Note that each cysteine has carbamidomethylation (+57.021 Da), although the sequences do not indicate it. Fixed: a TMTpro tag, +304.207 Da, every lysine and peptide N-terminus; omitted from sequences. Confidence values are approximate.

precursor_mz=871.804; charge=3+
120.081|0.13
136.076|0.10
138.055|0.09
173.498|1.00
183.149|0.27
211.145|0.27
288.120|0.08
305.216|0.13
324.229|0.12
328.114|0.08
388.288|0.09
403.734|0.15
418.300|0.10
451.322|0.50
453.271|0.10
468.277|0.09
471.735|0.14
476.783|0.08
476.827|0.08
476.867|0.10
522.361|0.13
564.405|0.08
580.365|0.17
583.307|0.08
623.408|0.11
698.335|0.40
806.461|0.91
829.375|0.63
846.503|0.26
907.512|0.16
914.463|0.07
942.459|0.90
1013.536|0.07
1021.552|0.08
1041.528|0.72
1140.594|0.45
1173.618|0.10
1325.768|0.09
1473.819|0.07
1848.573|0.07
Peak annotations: y1 (451.322) | y2 (580.365) | y4 (806.461) | y4(2+) (403.734) | y5 (907.512) | y6 (1021.552) | y10 (1473.819) | b1 (468.277) | b2 (583.307) | b3 (698.335) | b4 (829.375) | b5 (942.459) | b6 (1041.528) | b7 (1140.594) | a5 (914.463) | a6 (1013.536) | PI-CO internal (183.149) | PI internal (211.145) | PII internal (324.229) | PIIE internal (453.271) | immonium Y (136.076) | intact tag (305.216)
Peptide candidates:
1) YDDMLVVPIIENTPEEK (99%)
Mods: only the fixed ones; Chemical formula: C105[13C]14H191N21[15N]4O37S; Calculated monoisotopic mass: 2612.3905 Da; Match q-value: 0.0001; Taxon: Mus musculus; Precursor neutral mass: 2612.390 Da

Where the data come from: organism=Mus musculus. The peptides come from proteins digested with trypsin. Measured on Orbitrap Fusion (HCD).